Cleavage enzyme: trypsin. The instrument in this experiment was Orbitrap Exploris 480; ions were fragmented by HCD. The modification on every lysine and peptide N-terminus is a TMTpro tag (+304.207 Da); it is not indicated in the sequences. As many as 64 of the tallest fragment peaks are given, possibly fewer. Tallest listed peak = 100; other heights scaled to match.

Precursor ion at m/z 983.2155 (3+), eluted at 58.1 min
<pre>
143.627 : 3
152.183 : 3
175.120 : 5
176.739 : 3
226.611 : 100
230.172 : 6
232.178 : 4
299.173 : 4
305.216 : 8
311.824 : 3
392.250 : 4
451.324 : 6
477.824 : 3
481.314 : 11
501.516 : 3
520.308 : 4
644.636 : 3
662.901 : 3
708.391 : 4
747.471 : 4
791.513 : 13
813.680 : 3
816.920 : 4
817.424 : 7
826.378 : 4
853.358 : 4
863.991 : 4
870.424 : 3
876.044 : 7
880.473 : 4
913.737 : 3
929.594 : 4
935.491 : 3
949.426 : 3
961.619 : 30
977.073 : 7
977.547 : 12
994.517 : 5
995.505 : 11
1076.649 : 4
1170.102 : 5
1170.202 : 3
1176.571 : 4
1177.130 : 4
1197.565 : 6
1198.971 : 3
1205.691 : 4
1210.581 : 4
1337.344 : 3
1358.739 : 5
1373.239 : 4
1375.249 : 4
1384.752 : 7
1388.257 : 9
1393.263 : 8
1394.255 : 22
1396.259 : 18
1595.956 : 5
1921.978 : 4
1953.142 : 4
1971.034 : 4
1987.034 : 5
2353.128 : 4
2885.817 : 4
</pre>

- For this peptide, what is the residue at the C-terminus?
  Lysine (K).

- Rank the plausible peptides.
  SQTSTADSDLKEDGIPSRK
Certainty: 99%

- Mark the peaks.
  961.619: y6; 791.513: y4; 977.547: precursor-NH3^3; 481.314: y6^2; 995.505: b7; 305.216: intact tag; 876.044: y10^2; 977.073: y12^2; 451.324: y1; 1197.565: b9; 1987.034: b13; 520.308: b2; 1953.142: y12; 392.250: b1; 880.473: b6; 1205.691: y8; 708.391: b4; 1076.649: y7